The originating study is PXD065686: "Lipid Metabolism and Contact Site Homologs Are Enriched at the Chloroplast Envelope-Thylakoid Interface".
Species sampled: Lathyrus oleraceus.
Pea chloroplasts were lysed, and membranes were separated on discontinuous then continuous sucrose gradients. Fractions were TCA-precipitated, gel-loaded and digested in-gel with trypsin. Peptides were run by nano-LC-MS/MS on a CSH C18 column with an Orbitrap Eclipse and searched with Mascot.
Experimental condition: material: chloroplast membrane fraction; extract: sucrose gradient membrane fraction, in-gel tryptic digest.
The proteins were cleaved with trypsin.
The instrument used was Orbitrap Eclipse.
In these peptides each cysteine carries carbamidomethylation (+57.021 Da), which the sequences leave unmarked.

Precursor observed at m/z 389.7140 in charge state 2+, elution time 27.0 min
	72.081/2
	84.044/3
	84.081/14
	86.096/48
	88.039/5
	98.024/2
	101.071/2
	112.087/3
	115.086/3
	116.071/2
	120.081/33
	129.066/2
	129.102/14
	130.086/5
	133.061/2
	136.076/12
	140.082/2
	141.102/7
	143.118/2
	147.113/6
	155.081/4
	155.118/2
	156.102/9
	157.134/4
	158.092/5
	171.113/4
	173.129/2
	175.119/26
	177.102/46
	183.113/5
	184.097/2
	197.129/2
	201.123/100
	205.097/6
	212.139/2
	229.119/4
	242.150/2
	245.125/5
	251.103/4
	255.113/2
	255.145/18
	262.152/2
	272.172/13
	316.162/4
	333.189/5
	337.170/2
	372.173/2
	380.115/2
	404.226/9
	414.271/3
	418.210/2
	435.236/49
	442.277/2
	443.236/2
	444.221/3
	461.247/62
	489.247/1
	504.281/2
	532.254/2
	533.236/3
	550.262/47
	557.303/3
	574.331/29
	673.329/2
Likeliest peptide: GFIGAASR, confident
Calculated monoisotopic mass: 777.4133 Da | Share of listed intensity explained: 45% | Bonds covered: 6 of 7 | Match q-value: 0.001 | From protein: Uncharacterized protein (KIW84_070013, A0A9D4VEK6) | Taxon: Pisum sativum | Residues the ladder does not order: G1-F2
Fragment annotation:
| m/z | ion |
|---|---|
| 461.25 | y5+ |
| 86.10 | immonium L/I |
| 177.10 | a2+ |
| 120.08 | immonium F |
| 574.33 | y6+ |
| 175.12 | y1+ |
| 404.23 | y4+ |
| 205.10 | b2+ |
| 158.09 | y1-NH3+ |
| 245.13 | y2-NH3+ |
| 333.19 | y3+ |
| 171.11 | internal IG |
| 316.16 | y3-NH3+ |
| 112.09 | immonium R-NH3 |
| 444.22 | y5-NH3+ |
| 557.30 | y6-NH3+ |
| 262.15 | y2+ |
| 143.12 | internal IG-CO |
| 443.24 | y5-H2O+ |
| 242.15 | internal IGA |
| 101.07 | internal GA-CO |
| 129.07 | internal GA |